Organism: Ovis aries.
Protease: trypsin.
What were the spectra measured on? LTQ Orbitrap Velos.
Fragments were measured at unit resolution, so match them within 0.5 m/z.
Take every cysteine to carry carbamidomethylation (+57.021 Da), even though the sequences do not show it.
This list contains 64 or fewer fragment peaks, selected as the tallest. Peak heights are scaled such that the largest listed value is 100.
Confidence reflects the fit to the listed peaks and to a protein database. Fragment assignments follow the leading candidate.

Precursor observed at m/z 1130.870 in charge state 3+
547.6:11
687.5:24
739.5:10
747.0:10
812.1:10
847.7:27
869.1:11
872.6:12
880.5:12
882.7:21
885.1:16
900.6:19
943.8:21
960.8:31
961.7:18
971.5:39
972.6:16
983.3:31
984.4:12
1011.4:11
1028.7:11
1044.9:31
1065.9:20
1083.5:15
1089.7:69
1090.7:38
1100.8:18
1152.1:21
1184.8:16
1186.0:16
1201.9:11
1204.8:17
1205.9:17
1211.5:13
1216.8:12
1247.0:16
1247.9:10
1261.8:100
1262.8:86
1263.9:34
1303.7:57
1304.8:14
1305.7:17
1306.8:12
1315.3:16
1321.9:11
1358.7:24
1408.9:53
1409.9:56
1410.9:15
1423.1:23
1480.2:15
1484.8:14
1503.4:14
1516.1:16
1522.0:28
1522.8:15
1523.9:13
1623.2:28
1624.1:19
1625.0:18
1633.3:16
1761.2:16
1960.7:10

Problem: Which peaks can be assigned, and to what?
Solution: 687.5: y6, 847.7: y7, 960.8: y8, 1089.7: y9, 1204.8: y10, 1261.8: y11, 1408.9: y12, 1522.0: y13, 1623.2: y14, 812.1: y14²⁺, 880.5: y15²⁺, 1044.9: y18²⁺, 1423.1: y25²⁺, 1480.2: y26²⁺, 1516.1: y27²⁺, 547.6: b5, 900.6: b8, 971.5: b9, 1028.7: b10, 1303.7: b12, 885.1: b16²⁺, 1065.9: b19²⁺, 1201.9: y21-H2O²⁺, 983.3: b18-H2O²⁺, 961.7: y8 M+1, 972.6: b9 M+1, 1090.7: y9 M+1, 1262.8: y11 M+1, 1304.8: b12 M+1, 1409.9: y12 M+1, 1522.8: y13 M+1, 1624.1: y14 M+1

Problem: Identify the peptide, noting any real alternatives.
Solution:
- TCVADESHAGCDKSLHTLFGDELCKVATLR, probability 0.99

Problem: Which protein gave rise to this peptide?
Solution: Albumin (ALB, P14639), residues 76 to 105; it is shared, with other genes numbering 1.

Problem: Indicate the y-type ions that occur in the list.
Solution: y6, y7, y8, y9, y10, y11, y12, y13, y14, y15, y18, y25, y26 and y27.

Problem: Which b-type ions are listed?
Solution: b5, b8, b9, b10, b12, b16 and b19.

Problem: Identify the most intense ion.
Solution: m/z 1261.8 is y11: the last 11 residues (GDELCKVATLR), charge 1+.